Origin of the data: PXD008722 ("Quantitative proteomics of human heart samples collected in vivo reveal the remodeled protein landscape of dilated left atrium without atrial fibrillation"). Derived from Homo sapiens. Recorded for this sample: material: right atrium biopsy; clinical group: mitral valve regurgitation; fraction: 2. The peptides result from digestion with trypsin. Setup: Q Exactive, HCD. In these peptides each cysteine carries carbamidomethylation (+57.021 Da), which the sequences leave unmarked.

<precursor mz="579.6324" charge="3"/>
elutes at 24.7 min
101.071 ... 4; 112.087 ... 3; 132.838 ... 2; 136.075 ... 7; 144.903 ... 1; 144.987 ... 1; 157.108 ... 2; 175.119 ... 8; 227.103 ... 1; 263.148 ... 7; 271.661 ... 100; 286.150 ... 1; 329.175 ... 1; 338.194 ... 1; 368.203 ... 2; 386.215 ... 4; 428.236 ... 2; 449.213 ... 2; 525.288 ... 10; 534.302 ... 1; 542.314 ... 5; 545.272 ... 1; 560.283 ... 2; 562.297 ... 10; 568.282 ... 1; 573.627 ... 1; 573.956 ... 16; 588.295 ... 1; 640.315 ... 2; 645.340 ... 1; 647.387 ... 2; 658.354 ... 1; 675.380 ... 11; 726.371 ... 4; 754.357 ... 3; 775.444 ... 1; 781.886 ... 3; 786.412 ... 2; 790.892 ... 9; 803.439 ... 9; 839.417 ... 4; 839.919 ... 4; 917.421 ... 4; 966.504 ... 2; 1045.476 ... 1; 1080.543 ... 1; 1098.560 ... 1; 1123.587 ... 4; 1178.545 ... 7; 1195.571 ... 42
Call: REYLLQYNDPNRR
Confidence in the match: 0.99
Competing matches: none
Modified residues: none
Elemental formula: C75H117N25O23
Monoisotopic mass: 1735.8754 Da
Precursor mass error: -0.0 ppm
Share of listed intensity explained: 92%
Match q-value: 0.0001
Protein match: NADH dehydrogenase [ubiquinone] 1 beta subcomplex subunit 4 (NDUFB4, O95168)
Protein positions: 45-57
Residues whose order the peaks leave open: P10-R12
Annotated peaks:
| m/z | ion |
|---|---|
| 175.12 | y1 |
| 542.31 | y4 |
| 271.66 | y4^2 |
| 329.18 | y5^2 |
| 588.30 | y9^2 |
| 726.37 | y11^2 |
| 790.89 | y12^2 |
| 286.15 | b2 |
| 449.21 | b3 |
| 562.30 | b4 |
| 675.38 | b5 |
| 338.19 | b5^2 |
| 803.44 | b6 |
| 966.50 | b7 |
| 1080.54 | b8 |
| 1195.57 | b9 |
| 781.89 | b12^2 |
| 157.11 | y1-H2O |
| 428.24 | y3-NH3 |
| 525.29 | y4-NH3 |
| 263.15 | y4-NH3^2 |
| 640.32 | y5-NH3 |
| 754.36 | y6-NH3 |
| 917.42 | y7-NH3 |
| 1045.48 | y8-NH3 |
| 545.27 | b4-NH3 |
| 658.35 | b5-NH3 |
| 786.41 | b6-NH3 |
| 1178.55 | b9-NH3 |
| 534.30 | a4 |
| 647.39 | a5 |
| 775.44 | a6 |
| 573.63 | p-H2O^3 |
| 573.96 | p-NH3^3 |
| 368.20 | int PNR |
| 101.07 | imm Q |
| 112.09 | imm R-NH3 |
| 136.08 | imm Y |